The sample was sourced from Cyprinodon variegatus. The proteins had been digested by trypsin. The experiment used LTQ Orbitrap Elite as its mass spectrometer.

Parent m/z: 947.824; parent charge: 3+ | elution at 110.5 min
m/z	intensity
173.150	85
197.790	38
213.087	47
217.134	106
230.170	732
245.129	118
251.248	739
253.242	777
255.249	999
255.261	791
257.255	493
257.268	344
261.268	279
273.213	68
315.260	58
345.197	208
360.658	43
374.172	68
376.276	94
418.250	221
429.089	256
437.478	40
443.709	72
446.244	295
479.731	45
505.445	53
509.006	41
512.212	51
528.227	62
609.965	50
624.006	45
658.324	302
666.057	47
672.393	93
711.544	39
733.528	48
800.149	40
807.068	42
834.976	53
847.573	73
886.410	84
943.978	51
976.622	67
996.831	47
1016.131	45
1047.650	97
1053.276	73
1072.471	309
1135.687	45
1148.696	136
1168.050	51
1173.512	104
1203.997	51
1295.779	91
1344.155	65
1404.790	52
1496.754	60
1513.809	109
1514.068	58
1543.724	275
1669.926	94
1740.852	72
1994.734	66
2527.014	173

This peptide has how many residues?
Peptide length = 19 residues.

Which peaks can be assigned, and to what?
230.170 tag ion | 1072.471 b8 | 658.324 b4 | 446.244 b2 | 418.250 a2 | 345.197 b1 | 1148.696 y6 | 1173.512 b9 | 1047.650 y5 | 376.276 y1 | 1295.779 y7 | 886.410 b6 | 847.573 y3 | 374.172 internal-PFE | 976.622 y4 | 834.976 y10++ | 512.212 internal-PDNNA | 733.528 y2

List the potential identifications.
1) [TMT6plex]-DTPDNNADTPFEFTAENK[TMT6plex]K[TMT6plex] 99%

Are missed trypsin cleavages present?
Missed after K18; count 1.

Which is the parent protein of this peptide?
NADH dehydrogenase [ubiquinone] flavoprotein 2, mitochondrial (A0A3Q2GAM0), residues 38 to 56 (not unique: other genes encoding it, 1).

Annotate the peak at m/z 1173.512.
The ion at m/z 1173.512 is b9, corresponding to the first 9 residues (DTPDNNADT), charge 1+.

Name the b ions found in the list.
b1, b2, b4, b6, b8 and b9.